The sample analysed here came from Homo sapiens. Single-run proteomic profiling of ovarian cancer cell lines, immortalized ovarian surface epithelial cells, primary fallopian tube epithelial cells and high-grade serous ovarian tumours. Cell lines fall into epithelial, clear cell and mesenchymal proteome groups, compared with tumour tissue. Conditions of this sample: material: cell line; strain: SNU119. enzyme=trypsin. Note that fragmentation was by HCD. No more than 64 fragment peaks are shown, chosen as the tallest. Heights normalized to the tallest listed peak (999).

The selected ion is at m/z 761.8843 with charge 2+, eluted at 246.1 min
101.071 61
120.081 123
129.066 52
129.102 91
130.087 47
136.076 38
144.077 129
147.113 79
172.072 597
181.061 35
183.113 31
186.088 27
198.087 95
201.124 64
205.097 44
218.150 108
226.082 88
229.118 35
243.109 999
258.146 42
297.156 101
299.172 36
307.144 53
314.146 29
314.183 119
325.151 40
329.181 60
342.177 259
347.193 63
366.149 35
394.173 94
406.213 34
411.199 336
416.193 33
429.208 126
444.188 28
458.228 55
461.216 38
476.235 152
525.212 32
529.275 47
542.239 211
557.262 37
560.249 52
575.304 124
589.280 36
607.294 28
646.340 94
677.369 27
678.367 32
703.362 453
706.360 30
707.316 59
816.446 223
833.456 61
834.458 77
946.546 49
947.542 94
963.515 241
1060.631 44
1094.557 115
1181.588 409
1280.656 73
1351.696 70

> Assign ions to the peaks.
y1 +K = 147.113 | y2 +A = 218.150 | y3 +E = 347.193 | y4 +E = 476.235 | y5 +V = 575.304 | y6 +A = 646.340 | y7 +G = 703.362 | y8 +L = 816.446 | y9 +F = 963.515 | y10 +M = 1094.557 | y11 +S = 1181.588 | y12 +V = 1280.656 | y13 +A = 1351.696 | b1 +(carb)-Q = 172.072 | b2 +A = 243.109 | b3 +V = 342.177 | b4 +S = 429.208 | b5 +M = 560.249 | b6 +F = 707.316 | y1-H2O = 129.102 | y1-NH3 = 130.087 | y2-NH3 = 201.124 | y3-H2O = 329.181 | y4-H2O = 458.228 | b2-NH3 = 226.082 | b3-NH3 = 325.151 | b4-H2O = 411.199 | b5-H2O = 542.239 | a1 = 144.077 | a3 = 314.183 | GA internal = 129.066 | VE internal = 229.118 | AVS internal = 258.146 | SMF internal = 366.149 | imm. Q = 101.071 | imm. F = 120.081

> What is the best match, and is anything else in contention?
(carb)-QAVSMFLGAVEEAK
Probability correct: 99%

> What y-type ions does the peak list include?
y1, y2, y3, y4, y5, y6, y7, y8, y9, y10, y11, y12 and y13.

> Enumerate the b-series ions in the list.
b1, b2, b3, b4, b5 and b6.

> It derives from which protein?
Alpha-aminoadipic semialdehyde dehydrogenase (ALDH7A1, P49419), residues 376 to 389.